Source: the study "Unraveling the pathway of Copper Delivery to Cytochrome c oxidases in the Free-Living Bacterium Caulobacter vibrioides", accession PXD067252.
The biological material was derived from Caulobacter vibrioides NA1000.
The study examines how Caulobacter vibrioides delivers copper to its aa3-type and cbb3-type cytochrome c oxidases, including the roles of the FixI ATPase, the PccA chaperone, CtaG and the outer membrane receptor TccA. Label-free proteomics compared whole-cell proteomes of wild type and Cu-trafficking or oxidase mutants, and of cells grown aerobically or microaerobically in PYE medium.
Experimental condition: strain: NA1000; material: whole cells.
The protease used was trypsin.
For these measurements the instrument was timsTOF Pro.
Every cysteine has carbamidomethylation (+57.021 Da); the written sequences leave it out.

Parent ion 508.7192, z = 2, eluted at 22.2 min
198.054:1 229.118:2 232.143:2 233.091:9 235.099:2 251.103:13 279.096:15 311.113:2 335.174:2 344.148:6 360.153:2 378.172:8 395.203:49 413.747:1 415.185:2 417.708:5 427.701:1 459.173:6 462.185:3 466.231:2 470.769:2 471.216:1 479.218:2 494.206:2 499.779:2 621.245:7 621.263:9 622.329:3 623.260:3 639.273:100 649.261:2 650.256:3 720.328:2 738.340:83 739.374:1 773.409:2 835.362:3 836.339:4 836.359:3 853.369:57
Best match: YDVEDYGR (0.99)
Formula: C44H61N11O17 | Theoretical neutral mass: 1015.4247 Da | Precursor mass error: -0.8 ppm | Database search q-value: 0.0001 | Protein: TetR-family transcriptional regulator (CCNA_03296, A0A0H3CCR9) | Location: 183-190 | Observed mass: 1015.424 Da | Order not fixed by the main ion series: E4-D5, G7-R8
What each peak is: y5+ = 639.273, y6+ = 738.340, y7+ = 853.369, y3+ = 395.203, b2+ = 279.096, a2+ = 251.103, y5-H2O+ = 621.263, DVED internal = 459.173, y7-NH3+ = 836.339, y7-H2O+ iso1 = 836.359, y7-H2O+ = 835.362, y6-H2O+ = 720.328, b3-H2O+ = 360.153, VE internal = 229.118, y2+ = 232.143